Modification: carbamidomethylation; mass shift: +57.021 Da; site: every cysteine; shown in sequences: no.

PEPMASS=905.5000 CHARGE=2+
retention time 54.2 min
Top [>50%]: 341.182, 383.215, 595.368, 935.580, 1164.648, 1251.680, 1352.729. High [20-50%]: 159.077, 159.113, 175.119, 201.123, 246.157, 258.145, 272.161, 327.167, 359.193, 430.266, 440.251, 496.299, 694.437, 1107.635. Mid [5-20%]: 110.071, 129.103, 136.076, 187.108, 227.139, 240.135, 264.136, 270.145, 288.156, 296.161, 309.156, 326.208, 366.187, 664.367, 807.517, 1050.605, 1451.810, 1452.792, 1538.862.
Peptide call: TGLSVTSGGDQLVVLHAR (firm)
Modifications: none | Molecular formula: C77H132N24O26 | Precursor mass error: +6.1 ppm | Explained intensity: 85% | Cleavages seen: 16 of 17 | Protein's organism: Homo sapiens | Measured neutral mass: 1808.985 Da
Labelled peaks: imm(H) at 110.071; b2 at 159.077; int(SV-CO) at 159.113; y1 at 175.119; int(SV) at 187.108; int(LS) at 201.123; int(GLS-H2O) at 240.135; y2 at 246.157; int(GLS) at 258.145; int(SVT-H2O) at 270.145; b3 at 272.161; int(SVT) at 288.156; b4-H2O at 341.182; b4 at 359.193; y3-NH3 at 366.187; y3 at 383.215; b5-H2O at 440.251; y4 at 496.299; y5 at 595.368; y6 at 694.437; y7 at 807.517; y8 at 935.580; y9 at 1050.605; y10 at 1107.635; y11 at 1164.648; y12 at 1251.680; y13 at 1352.729; y14 at 1451.810

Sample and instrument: In terms of species, the sample is from Homo sapiens. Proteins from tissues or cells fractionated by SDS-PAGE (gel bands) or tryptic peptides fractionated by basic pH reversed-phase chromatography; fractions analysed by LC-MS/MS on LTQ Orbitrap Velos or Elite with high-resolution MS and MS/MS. Experimental condition: clinical group: histologically normal; time: adult; material: CD8+ T cells; extract: basic reversed-phase peptide fractionation; method: basic reversed-phase fractionation, LTQ Orbitrap Velos; fraction: 14. Fragmented by HCD.